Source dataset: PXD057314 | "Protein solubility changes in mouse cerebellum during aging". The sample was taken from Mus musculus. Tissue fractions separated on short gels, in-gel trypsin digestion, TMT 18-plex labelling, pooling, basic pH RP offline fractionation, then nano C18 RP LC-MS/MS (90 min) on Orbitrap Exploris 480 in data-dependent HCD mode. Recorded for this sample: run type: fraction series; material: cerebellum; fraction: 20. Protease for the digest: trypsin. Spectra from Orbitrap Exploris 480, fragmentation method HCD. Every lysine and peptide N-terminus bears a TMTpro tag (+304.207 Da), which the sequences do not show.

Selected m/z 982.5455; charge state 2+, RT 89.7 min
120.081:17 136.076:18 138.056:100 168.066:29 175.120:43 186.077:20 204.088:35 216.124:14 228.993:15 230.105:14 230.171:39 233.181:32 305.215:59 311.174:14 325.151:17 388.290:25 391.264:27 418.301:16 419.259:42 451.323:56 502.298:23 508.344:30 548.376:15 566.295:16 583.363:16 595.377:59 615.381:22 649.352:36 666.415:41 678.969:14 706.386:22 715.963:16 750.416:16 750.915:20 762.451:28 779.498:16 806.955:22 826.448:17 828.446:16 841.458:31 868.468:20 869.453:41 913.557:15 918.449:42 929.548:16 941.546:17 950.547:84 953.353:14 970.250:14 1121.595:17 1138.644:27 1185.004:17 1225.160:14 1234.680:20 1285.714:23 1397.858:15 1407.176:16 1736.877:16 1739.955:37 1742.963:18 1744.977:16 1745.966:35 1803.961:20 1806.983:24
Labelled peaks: 120.081 (immonium F) | 305.215 (whole tag) | 391.264 (a_1) | 419.259 (b_1) | 451.323 (y_1) | 502.298 (b_2-CH4SO) | 508.344 (y_2) | 566.295 (b_2) | 595.377 (y_3) | 615.381 (b_3-CH4SO) | 666.415 (y_4) | 762.451 (b_4-CH4SO) | 779.498 (y_5) | 826.448 (b_4) | 950.547 (precursor-CH4SO^2) | 1121.595 (b_8-CH4SO) | 1138.644 (y_9) | 1234.680 (b_9-CH4SO) | 1285.714 (y_10)
Best match: NM[Oxidation]LFSGTNIASGK
Reliability: 99%
Modified residues: oxidation on M2 | Formula: C73[13C]14H144N18[15N]4O26S | Share of listed intensity explained: 37% | Bonds covered: 9 of 12 | Measured neutral mass: 1963.076 Da | Order not shown by the fragments: S5-N8